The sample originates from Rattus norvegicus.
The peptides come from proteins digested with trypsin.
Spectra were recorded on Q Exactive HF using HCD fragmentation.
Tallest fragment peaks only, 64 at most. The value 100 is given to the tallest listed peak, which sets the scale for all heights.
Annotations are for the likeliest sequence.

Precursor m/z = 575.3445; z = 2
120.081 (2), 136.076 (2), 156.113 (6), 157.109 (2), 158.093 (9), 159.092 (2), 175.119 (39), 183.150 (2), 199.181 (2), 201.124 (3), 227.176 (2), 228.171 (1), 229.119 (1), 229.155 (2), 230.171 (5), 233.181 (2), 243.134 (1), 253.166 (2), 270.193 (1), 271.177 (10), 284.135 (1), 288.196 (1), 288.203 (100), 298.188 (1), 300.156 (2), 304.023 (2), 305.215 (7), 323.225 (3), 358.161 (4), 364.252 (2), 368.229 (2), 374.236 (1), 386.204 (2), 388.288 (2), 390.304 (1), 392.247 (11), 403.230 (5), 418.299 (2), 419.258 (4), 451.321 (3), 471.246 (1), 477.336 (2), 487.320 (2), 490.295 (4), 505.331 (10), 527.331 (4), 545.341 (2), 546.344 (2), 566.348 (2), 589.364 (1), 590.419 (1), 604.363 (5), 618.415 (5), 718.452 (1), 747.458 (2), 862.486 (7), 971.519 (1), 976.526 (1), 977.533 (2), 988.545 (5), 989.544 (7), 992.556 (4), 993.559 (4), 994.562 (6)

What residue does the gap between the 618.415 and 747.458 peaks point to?
Gap 129.043: glutamate (E), residue mass 129.043.

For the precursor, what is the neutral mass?
M = (m/z − 1.00728) × 2 = 1148.674 Da.

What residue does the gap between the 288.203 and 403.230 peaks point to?
The peaks are 115.027 apart, matching aspartate (D) with residue mass 115.027.

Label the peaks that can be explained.
175.119 y1
288.203 y2
403.230 y3
392.247 b1
505.331 b2
618.415 b3
747.458 b4
862.486 b5
157.109 y1-H2O
158.093 y1-NH3
270.193 y2-H2O
271.177 y2-NH3
386.204 y3-NH3
487.320 b2-H2O
364.252 a1
477.336 a2
590.419 a3
199.181 int. IL-CO
201.124 int. DL-CO
227.176 int. IL
229.119 int. DL
243.134 int. LE
358.161 int. LED
471.246 int. ILED
305.215 cleaved tag

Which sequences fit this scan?
* (+304.21)-SILEDLR (confidence 0.95)

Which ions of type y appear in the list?
y1, y2 and y3.

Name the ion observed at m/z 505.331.
m/z 505.331 corresponds to b2, i.e. the first 2 residues (SI), charge 1+.

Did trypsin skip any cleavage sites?
Count: 0.